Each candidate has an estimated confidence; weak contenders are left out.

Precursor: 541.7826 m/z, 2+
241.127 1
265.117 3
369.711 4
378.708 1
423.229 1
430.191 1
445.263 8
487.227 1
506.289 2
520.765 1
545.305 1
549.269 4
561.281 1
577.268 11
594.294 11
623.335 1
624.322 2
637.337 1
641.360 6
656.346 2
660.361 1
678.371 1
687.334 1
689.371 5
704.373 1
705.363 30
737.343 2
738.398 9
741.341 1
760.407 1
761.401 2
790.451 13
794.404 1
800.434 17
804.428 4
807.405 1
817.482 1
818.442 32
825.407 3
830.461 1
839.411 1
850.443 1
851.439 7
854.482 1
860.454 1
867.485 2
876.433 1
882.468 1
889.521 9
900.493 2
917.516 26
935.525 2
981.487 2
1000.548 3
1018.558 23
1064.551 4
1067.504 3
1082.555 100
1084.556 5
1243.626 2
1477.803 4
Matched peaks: 265.117 y2, 506.289 y4, 825.407 y7, 981.487 y8, 430.191 b4, 577.268 b5, 705.363 b6, 818.442 b7, 917.516 b8, 761.401 y7-CH4SO, 807.405 y7-H2O, 241.127 b2-NH3, 687.334 b6-H2O, 800.434 b7-H2O, 900.493 b8-NH3, 549.269 a5, 790.451 a7, 889.521 a8, 1082.555 parent
Top candidate: TRDGFKLVM[+15.9949]
ID confidence: confident
Could also be: none found
PTMs: oxidation on M9
Elemental formula: C47H79N13O14S
Backbone bonds with an ion: 7 of 8
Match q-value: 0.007
Protein match: Heme oxygenase 1 (HMOX1, P09601)
Location: 43-51
Organism: Homo sapiens

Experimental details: Sample species: Homo sapiens. Recorded for this sample: material: pleural effusion cells; clinical group: epithelioid malignant pleural mesothelioma; extract: HLA class I peptides (W6/32 immunoprecipitation). These are peptides measured without any protease digest. Data were collected on Bruker Daltonics timsTOF series.